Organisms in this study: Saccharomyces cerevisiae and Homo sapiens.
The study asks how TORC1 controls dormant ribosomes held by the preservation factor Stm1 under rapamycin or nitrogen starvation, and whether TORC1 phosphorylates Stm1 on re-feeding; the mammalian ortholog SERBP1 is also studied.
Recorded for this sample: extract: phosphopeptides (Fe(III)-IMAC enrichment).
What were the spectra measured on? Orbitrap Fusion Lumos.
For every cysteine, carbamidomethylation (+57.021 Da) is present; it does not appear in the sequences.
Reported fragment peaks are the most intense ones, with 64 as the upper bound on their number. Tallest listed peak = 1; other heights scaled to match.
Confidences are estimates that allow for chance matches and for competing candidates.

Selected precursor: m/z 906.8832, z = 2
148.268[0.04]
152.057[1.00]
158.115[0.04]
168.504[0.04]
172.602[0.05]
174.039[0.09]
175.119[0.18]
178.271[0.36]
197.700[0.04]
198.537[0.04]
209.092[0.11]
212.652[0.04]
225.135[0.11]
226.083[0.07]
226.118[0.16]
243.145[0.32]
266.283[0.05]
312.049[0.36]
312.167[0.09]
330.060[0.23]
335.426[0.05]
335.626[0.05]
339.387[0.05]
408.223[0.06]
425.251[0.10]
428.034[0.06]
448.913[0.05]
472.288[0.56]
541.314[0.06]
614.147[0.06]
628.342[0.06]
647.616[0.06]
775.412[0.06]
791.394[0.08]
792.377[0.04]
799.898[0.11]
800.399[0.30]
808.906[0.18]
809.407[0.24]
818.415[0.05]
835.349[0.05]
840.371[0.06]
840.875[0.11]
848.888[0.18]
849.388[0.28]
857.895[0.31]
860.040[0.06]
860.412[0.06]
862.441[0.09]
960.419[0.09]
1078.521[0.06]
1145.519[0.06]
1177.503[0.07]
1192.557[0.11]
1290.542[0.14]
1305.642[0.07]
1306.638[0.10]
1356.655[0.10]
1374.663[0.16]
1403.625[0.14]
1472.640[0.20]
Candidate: NKS(+79.97)INSESFSS(+79.97)PSLR
P(correct): 95%
Formula: C69H115N21O32P2
Monoisotopic mass: 1811.7492 Da
Precursor error: +1.4 ppm
Backbone bonds with an ion: 6 of 14
Observed mass: 1811.752 Da
Order not fixed by the main ion series: N1-K2, N5-E7, S8-S11, P12-L14
What each peak is:
- y1, 175.119
- b2-H2O, 225.135
- b2-NH3, 226.118
- b2, 243.145
- b3-H3PO4, 312.167
- b4-H3PO4, 425.251
- y4, 472.288
- y5-H3PO4, 541.314
- y6-H3PO4, 628.342
- y7-H3PO4, 775.412
- prec-H3PO4++, 857.895
- y8-H3PO4, 862.441
- y8, 960.419
- y10-H3PO4, 1078.521
- y11-H3PO4, 1192.557
- y11, 1290.542
- y12-H3PO4, 1305.642
- y12-H3PO4 iso1, 1306.638
- y12, 1403.625
- y13-H3PO4, 1472.640